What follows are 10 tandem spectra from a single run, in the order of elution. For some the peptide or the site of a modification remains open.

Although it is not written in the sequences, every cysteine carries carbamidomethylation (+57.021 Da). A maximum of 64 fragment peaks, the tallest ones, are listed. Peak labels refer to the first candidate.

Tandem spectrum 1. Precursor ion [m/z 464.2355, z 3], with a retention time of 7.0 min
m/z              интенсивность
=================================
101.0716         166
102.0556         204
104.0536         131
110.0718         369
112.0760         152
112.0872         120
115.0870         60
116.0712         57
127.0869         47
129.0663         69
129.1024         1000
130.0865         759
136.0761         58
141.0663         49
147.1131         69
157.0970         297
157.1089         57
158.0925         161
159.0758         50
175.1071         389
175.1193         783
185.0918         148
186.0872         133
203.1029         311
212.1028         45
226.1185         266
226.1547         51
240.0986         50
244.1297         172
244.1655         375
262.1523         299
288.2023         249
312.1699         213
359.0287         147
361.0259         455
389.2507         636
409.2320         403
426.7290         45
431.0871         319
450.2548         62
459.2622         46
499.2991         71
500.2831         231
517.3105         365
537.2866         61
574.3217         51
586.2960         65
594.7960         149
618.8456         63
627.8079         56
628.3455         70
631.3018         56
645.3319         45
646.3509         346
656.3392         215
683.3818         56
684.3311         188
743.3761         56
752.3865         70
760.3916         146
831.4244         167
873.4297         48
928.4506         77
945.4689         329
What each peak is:
* 175.1193 = y1
* 389.2507 = y3
* 175.1071 = a2
* 517.3105 = y4
* 646.3509 = y5
* 945.4689 = y8
* 203.1029 = b2
* 288.2023 = y2
* 500.2831 = y4-NH3
* 102.0556 = imm. E
* 831.4244 = y7
* 101.0716 = imm. Q
* 158.0925 = y1-NH3
* 594.7960 = y10++
* 185.0918 = b2-H2O
* 760.3916 = y6
* 112.0872 = imm. R-NH3
* 928.4506 = y8-NH3
* 499.2991 = y4-H2O
* 628.3455 = y5-H2O
* 586.2960 = y10-NH3++
* 537.2866 = y9++
* 157.1089 = y1-H2O
* 743.3761 = y6-NH3
* 631.3018 = b6
* 645.3319 = y11++
Candidates, best first:
- TTDKNANEQTLR | 99%
PTMs: none

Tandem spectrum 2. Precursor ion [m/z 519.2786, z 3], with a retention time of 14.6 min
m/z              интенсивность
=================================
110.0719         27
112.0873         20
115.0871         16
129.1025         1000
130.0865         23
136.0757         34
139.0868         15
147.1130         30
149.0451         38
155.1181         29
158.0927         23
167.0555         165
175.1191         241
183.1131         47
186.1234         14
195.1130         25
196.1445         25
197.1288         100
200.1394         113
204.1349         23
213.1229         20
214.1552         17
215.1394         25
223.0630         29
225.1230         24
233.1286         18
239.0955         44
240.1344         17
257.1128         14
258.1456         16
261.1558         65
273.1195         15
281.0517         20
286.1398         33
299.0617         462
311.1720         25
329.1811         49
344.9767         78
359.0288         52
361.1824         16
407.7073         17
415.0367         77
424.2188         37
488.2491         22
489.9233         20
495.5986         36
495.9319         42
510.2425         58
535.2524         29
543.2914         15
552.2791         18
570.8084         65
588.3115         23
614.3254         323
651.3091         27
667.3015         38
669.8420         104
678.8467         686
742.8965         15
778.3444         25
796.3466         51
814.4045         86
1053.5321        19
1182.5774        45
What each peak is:
* 678.8467 = y12++
* 614.3254 = y11++
* 175.1191 = y1
* 200.1394 = b2
* 669.8420 = y12-H2O++
* 814.4045 = y7
* 570.8084 = y10++
* 329.1811 = b3
* 183.1131 = b2-NH3
* 495.9319 = y13+++ 13C
* 495.5986 = y13+++
* 286.1398 = internal-VAD
* 311.1720 = b3-H2O
* 588.3115 = y5
* 158.0927 = y1-NH3
* 112.0873 = imm. R-NH3
* 240.1344 = internal-SGL-H2O
* 407.7073 = y7++
* 361.1824 = y3
* 258.1456 = internal-SGL
* 273.1195 = y2-NH3
* 742.8965 = y13++
Candidates, best first:
- AKESGLRPEQVADR | 99%
PTMs: none

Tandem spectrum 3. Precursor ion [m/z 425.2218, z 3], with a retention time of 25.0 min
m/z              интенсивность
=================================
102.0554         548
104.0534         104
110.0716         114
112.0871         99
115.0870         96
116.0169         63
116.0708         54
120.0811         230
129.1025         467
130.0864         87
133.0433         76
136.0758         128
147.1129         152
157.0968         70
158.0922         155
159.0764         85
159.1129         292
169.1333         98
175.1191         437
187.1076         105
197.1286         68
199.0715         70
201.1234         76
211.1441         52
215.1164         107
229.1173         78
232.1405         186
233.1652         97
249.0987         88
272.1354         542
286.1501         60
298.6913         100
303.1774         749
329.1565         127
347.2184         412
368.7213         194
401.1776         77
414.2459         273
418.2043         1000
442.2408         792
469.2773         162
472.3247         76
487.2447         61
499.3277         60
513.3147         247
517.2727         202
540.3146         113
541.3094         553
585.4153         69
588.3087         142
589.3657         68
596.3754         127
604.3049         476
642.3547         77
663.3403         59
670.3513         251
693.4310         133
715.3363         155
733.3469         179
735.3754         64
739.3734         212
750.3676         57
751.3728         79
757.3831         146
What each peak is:
* 418.2043 = y4
* 442.2408 = b4
* 303.1774 = y3
* 541.3094 = b5
* 102.0554 = imm. E
* 272.1354 = b2
* 604.3049 = y6
* 175.1191 = y1
* 159.1129 = internal-SV-CO
* 414.2459 = a4
* 670.3513 = b6
* 513.3147 = a5
* 739.3734 = b7-H2O
* 517.2727 = y5
* 232.1405 = y2
* 733.3469 = y7
* 158.0922 = y1-NH3
* 715.3363 = y7-H2O
* 757.3831 = b7
* 329.1565 = b3
* 215.1164 = y2-NH3
* 187.1076 = internal-SV
* 112.0871 = imm. R-NH3
* 229.1173 = internal-VE
* 642.3547 = a6
* 401.1776 = y4-NH3
* 201.1234 = internal-VE-CO
* 286.1501 = y3-NH3
Candidates, best first:
- RDGIVESVDAGR | 99%
PTMs: none

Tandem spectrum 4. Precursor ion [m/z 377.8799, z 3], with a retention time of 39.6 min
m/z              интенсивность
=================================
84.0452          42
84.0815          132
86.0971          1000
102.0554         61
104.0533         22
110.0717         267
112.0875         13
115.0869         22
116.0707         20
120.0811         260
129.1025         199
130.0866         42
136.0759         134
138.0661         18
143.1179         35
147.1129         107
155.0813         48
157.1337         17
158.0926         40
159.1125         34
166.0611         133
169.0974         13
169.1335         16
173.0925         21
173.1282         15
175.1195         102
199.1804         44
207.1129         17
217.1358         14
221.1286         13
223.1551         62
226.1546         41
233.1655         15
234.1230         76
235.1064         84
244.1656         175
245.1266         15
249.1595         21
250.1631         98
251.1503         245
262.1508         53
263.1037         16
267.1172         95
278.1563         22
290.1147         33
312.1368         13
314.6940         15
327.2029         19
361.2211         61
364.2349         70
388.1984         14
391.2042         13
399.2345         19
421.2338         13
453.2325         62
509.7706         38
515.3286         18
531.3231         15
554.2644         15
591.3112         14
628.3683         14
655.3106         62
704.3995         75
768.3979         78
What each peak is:
* 86.0971 = imm. L/I
* 110.0717 = imm. H
* 251.1503 = internal-IH
* 129.1025 = y1-H2O
* 244.1656 = y2
* 136.0759 = imm. Y
* 84.0815 = imm. K-NH3
* 147.1129 = y1
* 768.3979 = y6
* 704.3995 = y6-CH4SO
* 364.2349 = b3
* 453.2325 = y7++
* 655.3106 = y5
* 223.1551 = internal-IH-CO
* 199.1804 = a2
* 130.0866 = y1-NH3
* 226.1546 = y2-H2O
* 509.7706 = y8++
* 104.0533 = imm. M
* 327.2029 = y3-CH4SO
* 554.2644 = y4
* 591.3112 = y5-CH4SO
* 391.2042 = y3
* 421.2338 = y7-CH4SO++
Candidates, best first:
- LIHLTYM[Oxidation]PK | 99%
PTMs: oxidation on M7

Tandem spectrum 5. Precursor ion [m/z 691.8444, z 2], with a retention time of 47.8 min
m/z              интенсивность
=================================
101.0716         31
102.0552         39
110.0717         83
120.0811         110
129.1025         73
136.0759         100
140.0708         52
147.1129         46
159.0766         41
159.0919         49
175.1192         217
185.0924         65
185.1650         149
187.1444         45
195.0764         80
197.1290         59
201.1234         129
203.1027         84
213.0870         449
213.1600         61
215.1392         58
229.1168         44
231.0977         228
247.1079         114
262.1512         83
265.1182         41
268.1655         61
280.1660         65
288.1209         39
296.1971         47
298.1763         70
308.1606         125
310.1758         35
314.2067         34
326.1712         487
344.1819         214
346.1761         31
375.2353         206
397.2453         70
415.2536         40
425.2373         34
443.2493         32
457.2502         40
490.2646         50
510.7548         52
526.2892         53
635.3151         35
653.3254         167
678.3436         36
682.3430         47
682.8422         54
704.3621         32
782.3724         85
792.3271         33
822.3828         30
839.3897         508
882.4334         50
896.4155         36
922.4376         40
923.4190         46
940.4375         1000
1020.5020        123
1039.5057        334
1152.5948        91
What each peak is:
* 940.4375 = y8
* 839.3897 = y7
* 326.1712 = b3-H2O
* 213.0870 = b2-H2O
* 1039.5057 = y9
* 231.0977 = b2
* 175.1192 = y1
* 344.1819 = b3
* 375.2353 = y3
* 653.3254 = y5
* 185.1650 = internal-LV-CO
* 201.1234 = internal-VT
* 136.0759 = imm. Y
* 1152.5948 = y10
* 782.3724 = y6
* 203.1027 = a2
* 213.1600 = internal-LV
* 197.1290 = internal-TL-H2O
* 215.1392 = internal-TL
* 682.8422 = precursor-H2O++
* 526.2892 = b5-H2O
* 490.2646 = y4
* 296.1971 = internal-TLV-H2O
* 923.4190 = y8-NH3
* 187.1444 = internal-TL-CO
* 159.0766 = internal-TG
* 415.2536 = a4
* 288.1209 = internal-TGE
* 102.0552 = a1
* 635.3151 = y5-H2O
* 314.2067 = internal-TLV
* 425.2373 = b4-H2O
* 443.2493 = b4
Candidates, best first:
- ETLVTGEYDSLR | 99%
PTMs: none

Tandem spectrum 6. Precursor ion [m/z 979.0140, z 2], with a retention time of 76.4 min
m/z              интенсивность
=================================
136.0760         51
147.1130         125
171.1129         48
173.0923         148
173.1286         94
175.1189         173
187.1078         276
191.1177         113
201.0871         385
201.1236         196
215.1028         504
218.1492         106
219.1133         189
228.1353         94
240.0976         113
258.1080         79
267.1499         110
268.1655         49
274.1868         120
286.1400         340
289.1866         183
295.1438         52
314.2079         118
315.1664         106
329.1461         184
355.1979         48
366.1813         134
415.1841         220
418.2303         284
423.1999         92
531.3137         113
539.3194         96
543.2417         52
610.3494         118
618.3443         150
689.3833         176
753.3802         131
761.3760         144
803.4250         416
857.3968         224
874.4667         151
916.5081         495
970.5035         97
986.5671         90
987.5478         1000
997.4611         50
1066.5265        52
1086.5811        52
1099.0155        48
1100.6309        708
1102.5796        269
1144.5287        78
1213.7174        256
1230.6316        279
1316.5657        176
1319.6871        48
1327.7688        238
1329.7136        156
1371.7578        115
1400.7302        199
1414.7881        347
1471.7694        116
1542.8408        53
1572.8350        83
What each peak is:
* 987.5478 = y10
* 1100.6309 = y11
* 215.1028 = b2
* 916.5081 = y9
* 803.4250 = y8
* 201.0871 = internal-AE
* 1414.7881 = y14
* 286.1400 = b3
* 418.2303 = y4
* 187.1078 = a2
* 1213.7174 = y12
* 1327.7688 = y13
* 857.3968 = b8
* 415.1841 = b4
* 201.1236 = y2-NH3
* 329.1461 = internal-AEQ
* 289.1866 = y3
* 689.3833 = y7
* 618.3443 = y6
* 173.0923 = internal-AE-CO
* 147.1130 = y1
* 531.3137 = y5
* 240.0976 = internal-EQ-H2O
* 218.1492 = y2
* 315.1664 = internal-SNL
* 970.5035 = precursor-NH3++
* 228.1353 = internal-NL
* 258.1080 = internal-EQ
* 1542.8408 = y15
* 543.2417 = b5
* 171.1129 = internal-VA
Candidates, best first:
- DVAEQSNLLALNASIEAAK | 99%
PTMs: none

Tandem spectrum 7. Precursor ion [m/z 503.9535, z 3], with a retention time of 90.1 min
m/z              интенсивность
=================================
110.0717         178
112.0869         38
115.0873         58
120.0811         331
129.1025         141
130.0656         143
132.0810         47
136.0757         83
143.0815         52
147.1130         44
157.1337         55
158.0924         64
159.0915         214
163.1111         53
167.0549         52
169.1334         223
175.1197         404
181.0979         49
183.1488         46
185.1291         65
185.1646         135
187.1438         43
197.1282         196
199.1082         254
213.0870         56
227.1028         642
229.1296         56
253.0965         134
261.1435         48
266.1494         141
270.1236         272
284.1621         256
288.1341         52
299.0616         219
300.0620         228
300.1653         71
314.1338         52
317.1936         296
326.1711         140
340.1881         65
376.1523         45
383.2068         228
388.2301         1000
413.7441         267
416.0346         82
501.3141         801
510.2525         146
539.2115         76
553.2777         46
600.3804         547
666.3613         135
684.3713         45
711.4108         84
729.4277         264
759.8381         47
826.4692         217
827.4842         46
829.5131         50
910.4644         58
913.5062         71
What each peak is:
* 388.2301 = y4
* 501.3141 = y5
* 227.1028 = internal-PE
* 600.3804 = y6
* 175.1197 = y1
* 317.1936 = y3
* 270.1236 = b2-H2O
* 413.7441 = y8++
* 729.4277 = y7
* 284.1621 = internal-PVS
* 199.1082 = internal-PE-CO
* 383.2068 = b3-H2O
* 169.1334 = internal-PV-CO
* 826.4692 = y8
* 159.0915 = imm. W
* 197.1282 = internal-PV
* 510.2525 = internal-PVSPE
* 266.1494 = internal-PVS-H2O
* 326.1711 = internal-PEV
* 666.3613 = b6-H2O
* 711.4108 = y7-H2O
* 913.5062 = y9
* 300.1653 = y3-NH3
* 185.1291 = internal-IA
* 158.0924 = y1-NH3
* 115.0873 = internal-AA-CO
* 910.4644 = b8
* 229.1296 = y2-NH3
* 157.1337 = internal-IA-CO
* 314.1338 = internal-SPE
* 143.0815 = internal-AA
* 288.1341 = b2
* 684.3713 = b6
* 112.0869 = imm. R-NH3
Candidates, best first:
- WTLPVSPEVIAAAR | 99%
PTMs: none

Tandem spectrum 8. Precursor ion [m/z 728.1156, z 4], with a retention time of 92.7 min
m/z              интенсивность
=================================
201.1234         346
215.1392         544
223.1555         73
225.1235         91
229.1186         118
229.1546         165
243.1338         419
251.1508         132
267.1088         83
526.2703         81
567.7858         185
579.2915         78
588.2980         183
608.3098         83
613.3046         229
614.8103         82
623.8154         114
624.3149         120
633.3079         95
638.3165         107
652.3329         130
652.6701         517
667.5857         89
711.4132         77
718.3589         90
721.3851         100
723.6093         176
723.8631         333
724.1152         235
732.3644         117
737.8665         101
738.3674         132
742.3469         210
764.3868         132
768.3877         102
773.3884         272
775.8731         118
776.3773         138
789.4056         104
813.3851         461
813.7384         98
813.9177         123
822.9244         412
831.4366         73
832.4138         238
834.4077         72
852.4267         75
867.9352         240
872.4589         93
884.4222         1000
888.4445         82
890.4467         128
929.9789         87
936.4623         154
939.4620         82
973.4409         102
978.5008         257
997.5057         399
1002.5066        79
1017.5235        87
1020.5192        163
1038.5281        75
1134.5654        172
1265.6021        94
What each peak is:
* 884.4222 = y8
* 215.1392 = a2
* 813.3851 = y7
* 243.1338 = b2
* 822.9244 = b15++
* 997.5057 = y9
* 201.1234 = internal-VE-CO
* 723.8631 = precursor-NH3++++
* 773.3884 = b14++
* 867.9352 = y16++
* 832.4138 = y15++
* 724.1152 = precursor-NH3++++ 13C
* 613.3046 = y5
* 742.3469 = y6
* 567.7858 = y10++
* 588.2980 = b10++
* 723.6093 = precursor-H2O++++
* 1134.5654 = y10
* 1020.5192 = b9-H2O
* 936.4623 = y17++
* 776.3773 = y14++ 13C
* 764.3868 = b14-H2O++
* 251.1508 = internal-HL
* 738.3674 = b13++ 13C
* 813.9177 = b15-H2O++
* 624.3149 = b11++ 13C
* 229.1186 = internal-VE
* 775.8731 = y14++
* 623.8154 = b11++
* 638.3165 = b17+++
* 737.8665 = b13++
* 721.3851 = b6
* 813.7384 = y22+++
* 633.3079 = y11++
* 1265.6021 = y11
* 225.1235 = b2-H2O
* 718.3589 = y13++
* 667.5857 = y24++++
* 267.1088 = internal-EH
* 608.3098 = b5
* 614.8103 = b11-H2O++
* 939.4620 = b8
* 888.4445 = b16++
* 526.2703 = y4
* 579.2915 = b10-H2O++
* 1038.5281 = b9
* 852.4267 = b7
* 223.1555 = internal-HL-CO
Candidates, best first:
- ELVEHLMSVHAIDAVMHLAAESHVDR | 98%
PTMs: none

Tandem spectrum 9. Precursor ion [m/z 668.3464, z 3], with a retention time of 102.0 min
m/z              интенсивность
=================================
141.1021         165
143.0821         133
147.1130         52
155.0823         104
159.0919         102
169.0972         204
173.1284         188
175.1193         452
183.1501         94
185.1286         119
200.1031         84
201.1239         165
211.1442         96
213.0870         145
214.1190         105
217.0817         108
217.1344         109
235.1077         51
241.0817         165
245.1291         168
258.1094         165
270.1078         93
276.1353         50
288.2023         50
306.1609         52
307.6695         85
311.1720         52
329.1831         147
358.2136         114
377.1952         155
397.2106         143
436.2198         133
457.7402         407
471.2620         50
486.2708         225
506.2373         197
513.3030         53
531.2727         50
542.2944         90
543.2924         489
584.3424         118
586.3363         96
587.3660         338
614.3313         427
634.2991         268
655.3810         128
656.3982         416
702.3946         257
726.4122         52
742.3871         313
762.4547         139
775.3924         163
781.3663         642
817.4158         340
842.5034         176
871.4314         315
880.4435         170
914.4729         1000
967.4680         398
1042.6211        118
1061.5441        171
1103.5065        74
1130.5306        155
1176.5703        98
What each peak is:
* 914.4729 = y7
* 175.1193 = y1
* 457.7402 = y7++
* 817.4158 = y6
* 587.3660 = y4
* 702.3946 = y5
* 173.1284 = a2
* 1061.5441 = y8
* 201.1239 = b2
* 329.1831 = b3
* 655.3810 = b7
* 584.3424 = b6
* 214.1190 = internal-AAA
* 159.0919 = imm. W
* 1176.5703 = y9
* 513.3030 = b5
* 311.1720 = b3-H2O
* 726.4122 = b8
* 288.2023 = y2
* 531.2727 = y8++
Candidates, best first:
- LSQIAAAATDFPDDWLLR | 99%
PTMs: none
Likely co-fragmented peptide: APPAIAAGLAQSLSVPGLEIK/3 at m/z 668.39, with y1 147.1130, b2 169.0972, y6 656.3982, b9 762.4547, y8 842.5034, y10 1042.6211

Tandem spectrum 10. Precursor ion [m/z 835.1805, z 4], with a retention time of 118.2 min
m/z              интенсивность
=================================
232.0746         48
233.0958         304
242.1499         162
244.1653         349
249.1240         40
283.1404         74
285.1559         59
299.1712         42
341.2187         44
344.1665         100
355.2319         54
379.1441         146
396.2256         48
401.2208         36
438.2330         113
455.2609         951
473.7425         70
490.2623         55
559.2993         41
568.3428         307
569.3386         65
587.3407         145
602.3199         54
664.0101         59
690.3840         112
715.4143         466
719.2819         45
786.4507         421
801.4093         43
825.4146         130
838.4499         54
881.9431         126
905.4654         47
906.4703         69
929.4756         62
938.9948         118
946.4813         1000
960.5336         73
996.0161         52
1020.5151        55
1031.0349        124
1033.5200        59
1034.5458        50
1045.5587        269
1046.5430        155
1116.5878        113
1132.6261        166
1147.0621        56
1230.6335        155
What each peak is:
* 946.4813 = y8
* 455.2609 = y4
* 715.4143 = y6
* 786.4507 = y7
* 244.1653 = y2
* 568.3428 = y5
* 233.0958 = b2
* 1045.5587 = y9
* 242.1499 = internal-QL
* 1230.6335 = y11
* 379.1441 = internal-CAF
* 438.2330 = y4-NH3
* 1116.5878 = y10
* 344.1665 = internal-PVM[Oxidation]
* 473.7425 = y8++
* 285.1559 = internal-GVQ
* 355.2319 = internal-QLL
* 232.0746 = internal-CA
* 341.2187 = internal-VQL
* 299.1712 = internal-LNA
Candidates, best first:
- MTPVM[Oxidation]CGSAYKNKGVQLLLNAVCAFLPNPK | 80%
- M[Oxidation]TPVMCGSAYKNKGVQLLLNAVCAFLPNPK | 5%

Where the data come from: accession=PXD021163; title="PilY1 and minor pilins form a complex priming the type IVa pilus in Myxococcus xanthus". Organism of origin: Myxococcus xanthus DK 1622. The sample: strain: DK1622 derivative. Proteins were subjected to digestion with trypsin. Recorded on Q Exactive.